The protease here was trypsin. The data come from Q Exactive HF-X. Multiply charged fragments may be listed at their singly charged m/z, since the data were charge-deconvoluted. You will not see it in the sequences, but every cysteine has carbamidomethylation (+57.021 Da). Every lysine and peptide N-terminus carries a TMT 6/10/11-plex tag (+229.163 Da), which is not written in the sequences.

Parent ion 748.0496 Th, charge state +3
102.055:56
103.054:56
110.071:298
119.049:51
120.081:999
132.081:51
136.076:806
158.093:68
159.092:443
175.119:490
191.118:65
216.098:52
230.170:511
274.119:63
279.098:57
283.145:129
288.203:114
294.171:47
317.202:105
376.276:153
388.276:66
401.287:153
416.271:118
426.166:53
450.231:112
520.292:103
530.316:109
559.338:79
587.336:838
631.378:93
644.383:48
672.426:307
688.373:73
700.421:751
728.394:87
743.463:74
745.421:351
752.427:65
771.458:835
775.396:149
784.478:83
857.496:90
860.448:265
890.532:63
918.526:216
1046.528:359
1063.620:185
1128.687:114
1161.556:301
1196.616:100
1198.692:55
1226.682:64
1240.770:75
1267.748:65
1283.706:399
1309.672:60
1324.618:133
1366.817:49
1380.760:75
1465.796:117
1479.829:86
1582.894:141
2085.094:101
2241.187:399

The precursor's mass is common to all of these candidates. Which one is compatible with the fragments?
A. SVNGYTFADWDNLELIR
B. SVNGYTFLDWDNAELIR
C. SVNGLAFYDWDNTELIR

SVNGLAFYDWDNTELIR, listed as C. In terms of matched b and y ions, the counts are 7 for A, 7 for B and 17 for C.

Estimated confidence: near certain
What each peak is: 175.12 [y1], 288.20 [y2], 401.29 [y3], 631.38 [y5], 745.42 [y6], 860.45 [y7], 1046.53 [y8], 1161.56 [y9], 1324.62 [y10], 317.20 [b1], 416.27 [b2], 530.32 [b3], 587.34 [b4], 700.42 [b5], 771.46 [b6], 918.53 [b7], 1196.62 [b9], 158.09 [y1-NH3], 728.39 [y6-NH3], 388.28 [a2], 559.34 [a4], 672.43 [a5], 743.46 [a6], 890.53 [a7], 216.10 [internal NT], 279.10 [internal YD], 426.17 [internal FYD], 102.06 [immonium E], 120.08 [immonium F], 136.08 [immonium Y], 159.09 [immonium W], 230.17 [tag ion]